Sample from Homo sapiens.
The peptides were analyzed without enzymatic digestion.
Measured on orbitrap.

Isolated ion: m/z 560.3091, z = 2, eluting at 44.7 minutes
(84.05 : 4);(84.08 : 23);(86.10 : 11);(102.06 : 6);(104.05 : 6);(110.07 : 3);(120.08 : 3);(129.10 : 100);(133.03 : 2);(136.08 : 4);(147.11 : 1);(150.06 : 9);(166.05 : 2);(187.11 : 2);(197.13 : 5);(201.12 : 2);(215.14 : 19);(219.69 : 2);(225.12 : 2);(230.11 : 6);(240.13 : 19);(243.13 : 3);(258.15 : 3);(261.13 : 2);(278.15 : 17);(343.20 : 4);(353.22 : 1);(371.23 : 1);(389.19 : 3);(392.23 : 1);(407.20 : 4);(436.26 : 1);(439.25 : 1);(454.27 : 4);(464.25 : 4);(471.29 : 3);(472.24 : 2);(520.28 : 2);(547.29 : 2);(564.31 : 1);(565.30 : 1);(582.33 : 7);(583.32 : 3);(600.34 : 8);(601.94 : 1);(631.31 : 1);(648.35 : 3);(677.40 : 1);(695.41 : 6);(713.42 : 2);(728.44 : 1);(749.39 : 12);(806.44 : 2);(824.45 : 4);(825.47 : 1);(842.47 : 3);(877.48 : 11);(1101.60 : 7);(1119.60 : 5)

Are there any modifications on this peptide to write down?
None to report.

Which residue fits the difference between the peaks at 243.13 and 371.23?
The match is lysine (K): gap 128.10, residue mass 128.09.

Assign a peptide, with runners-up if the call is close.
ELKTQIEKM (confidence 0.99)

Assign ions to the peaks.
{"150.06": "y(1)", "278.15": "y(2)", "407.20": "y(3)", "520.28": "y(4)", "648.35": "y(5)", "749.39": "y(6)", "877.48": "y(7)", "439.25": "y(7)++", "243.13": "b(2)", "371.23": "b(3)", "600.34": "b(5)", "713.42": "b(6)", "842.47": "b(7)", "261.13": "y(2)-NH3", "389.19": "y(3)-H2O", "631.31": "y(5)-NH3", "225.12": "b(2)-H2O", "353.22": "b(3)-H2O", "454.27": "b(4)-H2O", "582.33": "b(5)-H2O", "695.41": "b(6)-H2O", "824.45": "b(7)-H2O", "102.06": "a(1)", "215.14": "a(2)", "230.11": "internal TQ", "240.13": "internal EK-H2O", "258.15": "internal EK", "343.20": "internal TQI", "471.29": "internal LKTQ", "84.05": "Imm-E-H2O", "84.08": "Imm-K-NH3", "86.10": "Imm-L/I", "104.05": "Imm-M"}